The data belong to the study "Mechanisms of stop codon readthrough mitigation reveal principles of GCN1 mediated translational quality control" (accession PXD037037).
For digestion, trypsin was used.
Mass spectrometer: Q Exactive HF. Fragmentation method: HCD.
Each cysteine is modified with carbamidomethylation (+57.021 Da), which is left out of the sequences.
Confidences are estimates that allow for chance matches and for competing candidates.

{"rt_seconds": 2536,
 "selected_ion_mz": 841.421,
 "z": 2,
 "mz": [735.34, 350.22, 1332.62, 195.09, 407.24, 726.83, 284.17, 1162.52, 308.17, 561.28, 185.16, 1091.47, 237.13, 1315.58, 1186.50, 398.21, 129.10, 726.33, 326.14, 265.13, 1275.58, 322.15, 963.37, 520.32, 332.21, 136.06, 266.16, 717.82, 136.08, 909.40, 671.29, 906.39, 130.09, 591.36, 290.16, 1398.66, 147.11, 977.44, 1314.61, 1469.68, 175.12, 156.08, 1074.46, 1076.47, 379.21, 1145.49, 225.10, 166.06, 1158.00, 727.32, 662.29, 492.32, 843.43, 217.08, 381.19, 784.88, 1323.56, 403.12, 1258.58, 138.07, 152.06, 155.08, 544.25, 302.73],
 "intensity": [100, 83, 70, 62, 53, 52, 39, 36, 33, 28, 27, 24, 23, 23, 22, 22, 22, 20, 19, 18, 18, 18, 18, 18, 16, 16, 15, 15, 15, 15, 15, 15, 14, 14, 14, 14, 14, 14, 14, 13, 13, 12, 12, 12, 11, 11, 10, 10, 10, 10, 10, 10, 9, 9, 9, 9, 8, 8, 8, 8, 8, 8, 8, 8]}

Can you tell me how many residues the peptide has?
The peptide has 15 residues.

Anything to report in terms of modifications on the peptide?
Modifications to report: none.

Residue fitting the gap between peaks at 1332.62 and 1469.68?
Observed difference: 137.06. Matching residue: histidine (H). Residue mass: 137.06.

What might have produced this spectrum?
IVHGLANATEDYNHK
Confidence: 99%

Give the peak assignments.
147.11: y1 | 284.17: y2 | 398.21: y3 | 561.28: y4 | 906.39: y7 | 1091.47: y9 | 1162.52: y10 | 1332.62: y12 | 1469.68: y13 | 735.34: y13^2 | 784.88: y14^2 | 350.22: b3 | 407.24: b4 | 520.32: b5 | 591.36: b6 | 1398.66: b13 | 129.10: y1-H2O | 130.09: y1-NH3 | 266.16: y2-H2O | 381.19: y3-NH3 | 544.25: y4-NH3 | 1074.46: y9-NH3 | 1145.49: y10-NH3 | 1258.58: y11-NH3 | 1314.61: y12-H2O | 1315.58: y12-NH3 | 726.33: y13-H2O^2 | 726.83: y13-NH3^2 | 332.21: b3-H2O | 185.16: a2 | 195.09: HG internal | 237.13: VH internal | 308.17: HGL internal | 379.21: HGLA internal | 136.08: Y immonium

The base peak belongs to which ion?
At m/z 735.34 the ion is y13^2, which denotes the last 13 residues (HGLANATEDYNHK), charge 2+.